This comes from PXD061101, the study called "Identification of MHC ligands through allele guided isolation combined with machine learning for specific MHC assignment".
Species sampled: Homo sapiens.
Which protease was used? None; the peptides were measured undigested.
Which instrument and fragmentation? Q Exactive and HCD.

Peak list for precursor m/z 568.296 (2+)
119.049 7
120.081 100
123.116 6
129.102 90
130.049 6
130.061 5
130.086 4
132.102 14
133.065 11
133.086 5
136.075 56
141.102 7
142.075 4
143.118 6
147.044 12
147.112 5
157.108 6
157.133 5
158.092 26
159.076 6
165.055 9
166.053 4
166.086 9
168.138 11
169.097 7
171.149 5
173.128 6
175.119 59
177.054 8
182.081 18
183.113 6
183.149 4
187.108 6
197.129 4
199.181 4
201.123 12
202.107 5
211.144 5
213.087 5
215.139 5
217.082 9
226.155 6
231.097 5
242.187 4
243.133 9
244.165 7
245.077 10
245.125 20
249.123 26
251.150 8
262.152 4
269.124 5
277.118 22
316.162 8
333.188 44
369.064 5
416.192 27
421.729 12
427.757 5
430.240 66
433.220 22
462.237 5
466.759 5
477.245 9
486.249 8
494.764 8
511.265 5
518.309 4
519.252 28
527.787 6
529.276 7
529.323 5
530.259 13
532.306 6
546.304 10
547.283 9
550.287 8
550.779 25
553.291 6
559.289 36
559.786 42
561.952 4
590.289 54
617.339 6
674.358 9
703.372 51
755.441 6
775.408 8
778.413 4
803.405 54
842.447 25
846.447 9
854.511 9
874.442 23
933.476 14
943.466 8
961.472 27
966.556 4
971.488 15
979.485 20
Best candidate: FERIAGEASR
Certainty: 99%
Calculated mass: 1134.5782 Da
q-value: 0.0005
Measured neutral mass: 1134.577 Da
Residues the ladder does not order: none
Peak assignments: imm(F) = 120.081, y1-H2O = 157.108, y1-NH3 = 158.092, AS internal = 159.076, y1 = 175.119, y2-NH3 = 245.125, a2 = 249.123, y2 = 262.152, b2 = 277.118, y3-NH3 = 316.162, y3 = 333.188, b3-NH3 = 416.192, y8-NH3++ = 421.729, y8++ = 430.240, b3 = 433.220, y9-NH3++ = 486.249, y9++ = 494.764, a4 = 518.309, y5 = 519.252, b4-NH3 = 529.276, b4 = 546.304, p-H2O++ = 559.289, p-NH3++ = 559.786, y6 = 590.289, b5 = 617.339, b6 = 674.358, y7 = 703.372, a7 = 775.408, b7 = 803.405, y8-NH3 = 842.447, a8 = 846.447, b8 = 874.442, a9 = 933.476, b9-H2O = 943.466, b9 = 961.472, y9-NH3 = 971.488